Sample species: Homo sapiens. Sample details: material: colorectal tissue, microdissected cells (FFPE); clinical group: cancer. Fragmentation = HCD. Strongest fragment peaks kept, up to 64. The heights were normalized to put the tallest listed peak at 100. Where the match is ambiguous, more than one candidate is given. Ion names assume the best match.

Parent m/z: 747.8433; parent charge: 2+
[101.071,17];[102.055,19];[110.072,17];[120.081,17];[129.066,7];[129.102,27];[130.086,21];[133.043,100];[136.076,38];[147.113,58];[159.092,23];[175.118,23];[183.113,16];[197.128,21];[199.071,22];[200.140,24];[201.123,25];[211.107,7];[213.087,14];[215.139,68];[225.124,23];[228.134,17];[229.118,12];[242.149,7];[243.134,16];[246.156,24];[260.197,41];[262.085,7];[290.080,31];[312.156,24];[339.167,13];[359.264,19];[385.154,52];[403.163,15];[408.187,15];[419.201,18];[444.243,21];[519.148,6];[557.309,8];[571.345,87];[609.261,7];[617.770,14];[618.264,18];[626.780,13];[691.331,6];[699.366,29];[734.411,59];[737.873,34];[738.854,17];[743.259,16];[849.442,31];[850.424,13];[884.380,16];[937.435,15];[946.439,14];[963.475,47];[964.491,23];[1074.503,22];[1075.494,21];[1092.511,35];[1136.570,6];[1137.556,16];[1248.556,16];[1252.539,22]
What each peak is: y1 +K at 147.113, y2 +L at 260.197, y3 +V at 359.264, y5 +PD at 571.345, y6 +Y at 734.411, y7 +D at 849.442, y8 +N at 963.475, y9 +E at 1092.511, y10 +C[Carbamidomethyl] at 1252.539, y10++ at 626.780, b2 +EL at 243.134, b3 +C[Carbamidomethyl] at 403.163, y1-H2O at 129.102, y1-NH3 at 130.086, y8-NH3 at 946.439, y9-H2O at 1074.503, y9-NH3 at 1075.494, y10-H2O++ at 617.770, y10-NH3++ at 618.264, b2-H2O at 225.124, b3-H2O at 385.154, b6-H2O at 743.259, a1 at 102.055, a2 at 215.139, int(PD) at 213.087, int(C[Carbamidomethyl]E-CO) at 262.085, int(C[Carbamidomethyl]E) at 290.080, int(PDV) at 312.156, int(C[Carbamidomethyl]END) at 519.148, imm. C(cam) at 133.043, imm. Y at 136.076
Ranking:
1) ELC[Carbamidomethyl]ENDYPDVLK: 0.99
PTMs: carbamidomethylation on C3
Molecular formula: C64H99N15O24S
Monoisotopic mass: 1493.6708 Da
Explained intensity: 64%
Protein's organism: Homo sapiens
Order taken from the database: E1-L2, P8-D9